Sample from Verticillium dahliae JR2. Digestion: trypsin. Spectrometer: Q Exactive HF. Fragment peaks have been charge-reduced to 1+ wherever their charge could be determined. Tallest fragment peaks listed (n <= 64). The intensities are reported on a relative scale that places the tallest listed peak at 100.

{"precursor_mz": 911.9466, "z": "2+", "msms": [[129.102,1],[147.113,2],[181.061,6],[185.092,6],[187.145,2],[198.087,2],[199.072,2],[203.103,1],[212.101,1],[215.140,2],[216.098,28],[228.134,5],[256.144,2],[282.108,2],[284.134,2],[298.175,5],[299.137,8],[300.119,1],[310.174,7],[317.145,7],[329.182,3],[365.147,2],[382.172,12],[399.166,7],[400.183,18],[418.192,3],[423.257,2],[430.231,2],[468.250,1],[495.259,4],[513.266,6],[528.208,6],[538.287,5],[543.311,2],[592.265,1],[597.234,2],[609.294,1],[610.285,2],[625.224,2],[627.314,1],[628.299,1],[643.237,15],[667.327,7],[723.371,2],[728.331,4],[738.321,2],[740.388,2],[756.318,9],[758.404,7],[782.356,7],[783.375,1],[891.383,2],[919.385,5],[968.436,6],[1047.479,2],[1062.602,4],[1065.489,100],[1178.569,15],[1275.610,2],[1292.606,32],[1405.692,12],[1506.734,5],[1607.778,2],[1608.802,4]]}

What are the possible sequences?
SQTTINLPWDEDLYK
Conf.: confident, 99%

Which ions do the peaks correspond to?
{"y1": 147.113, "y2": 310.174, "y3": 423.257, "y4": 538.287, "y5": 667.327, "y6": 782.356, "y7": 968.436, "y8": 1065.489, "y9": 1178.569, "y10": 1292.606, "y11": 1405.692, "y12": 1506.734, "y13": 1607.778, "b2": 216.098, "b3": 317.145, "b4": 418.192, "b7": 758.404, "y1-H2O": 129.102, "y8-H2O": 1047.479, "b2-H2O": 198.087, "b2-NH3": 199.072, "b3-H2O": 299.137, "b3-NH3": 300.119, "b4-H2O": 400.183, "b5-H2O": 513.266, "b6-H2O": 627.314, "b6-NH3": 628.299, "b7-H2O": 740.388, "int. TT-H2O": 185.092, "int. TI-CO": 187.145, "int. TT": 203.103, "int. TI": 215.140, "int. IN": 228.134, "int. TIN": 329.182, "int. PWD": 399.166, "int. TTIN": 430.231, "int. PWDE": 528.208, "int. PWDED": 643.237, "int. PWDEDL": 756.318}

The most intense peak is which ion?
m/z 1065.489 is due to y8, that is, the last 8 residues (PWDEDLYK), charge 1+.

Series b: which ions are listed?
b2, b3, b4 and b7.

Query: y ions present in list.
y1, y2, y3, y4, y5, y6, y7, y8, y9, y10, y11, y12 and y13.

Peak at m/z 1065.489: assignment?
You are looking at y8 at m/z 1065.489, which corresponds to the last 8 residues (PWDEDLYK), charge 1+.